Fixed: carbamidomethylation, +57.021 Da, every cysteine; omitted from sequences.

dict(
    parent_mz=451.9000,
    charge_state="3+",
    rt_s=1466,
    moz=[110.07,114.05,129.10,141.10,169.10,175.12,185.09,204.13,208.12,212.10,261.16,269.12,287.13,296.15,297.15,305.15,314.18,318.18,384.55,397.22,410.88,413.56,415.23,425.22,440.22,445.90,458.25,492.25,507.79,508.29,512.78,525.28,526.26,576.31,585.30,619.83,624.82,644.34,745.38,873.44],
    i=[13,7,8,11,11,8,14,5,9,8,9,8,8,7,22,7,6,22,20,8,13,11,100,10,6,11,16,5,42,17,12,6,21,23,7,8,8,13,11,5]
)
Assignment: [+42.0106]-AAPAQQTTQPGGGK (0.90)
Molecular formula: C56H92N18O21; Monoisotopic mass: 1352.6684 Da; Precursor mass error: +7.2 ppm; Bonds covered: 9 of 13; Order not fixed by the main ion series: P3-Q5, T8-Q9, G13-K14
Explained peaks:
415.23: y5
297.15: internal PAQ
318.18: y4
526.26: y6-NH3
185.09: b2
644.34: y7
141.10: internal AP-CO
169.10: internal AP
445.90: precursor-H2O+++
745.38: y8
425.22: internal PAQQ
261.16: y3
208.12: y5++
269.12: internal PGGG
212.10: internal PGG
129.10: y1-H2O
585.30: y12++
114.05: b1
873.44: y9
204.13: y2
492.25: y10-H2O++

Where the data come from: Source species: Homo sapiens. The enzyme used for digestion was trypsin. Fragmentation technique: HCD.